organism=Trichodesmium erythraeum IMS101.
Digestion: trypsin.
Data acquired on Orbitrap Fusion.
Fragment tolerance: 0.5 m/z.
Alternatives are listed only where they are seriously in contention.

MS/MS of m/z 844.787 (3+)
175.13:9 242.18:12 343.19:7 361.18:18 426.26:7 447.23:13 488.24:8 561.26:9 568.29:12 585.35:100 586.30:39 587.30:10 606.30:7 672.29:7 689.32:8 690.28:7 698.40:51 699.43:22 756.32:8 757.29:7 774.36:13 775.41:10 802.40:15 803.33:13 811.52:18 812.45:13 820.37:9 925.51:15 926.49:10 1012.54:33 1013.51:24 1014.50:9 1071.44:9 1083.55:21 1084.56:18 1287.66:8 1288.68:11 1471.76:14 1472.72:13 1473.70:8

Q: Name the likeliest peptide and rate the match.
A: ASGLNYTILQPSGFASNLLPLAER
Chance of being right: 99%
Other candidates: -

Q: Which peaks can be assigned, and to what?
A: {"175.13": "y1", "488.24": "y4", "585.35": "y5", "698.40": "y6", "811.52": "y7", "925.51": "y8", "1012.54": "y9", "1083.55": "y10", "1287.66": "y12", "1471.76": "y14", "606.30": "b6", "820.37": "b8", "568.29": "y5-NH3", "426.26": "b5-NH3", "689.32": "b7-H2O", "802.40": "b8-H2O", "586.30": "y5 13C", "699.43": "y6 13C", "926.49": "y8 13C", "1013.51": "y9 13C", "1084.56": "y10 13C", "1472.72": "y14 13C"}

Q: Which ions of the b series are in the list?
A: b6 and b8.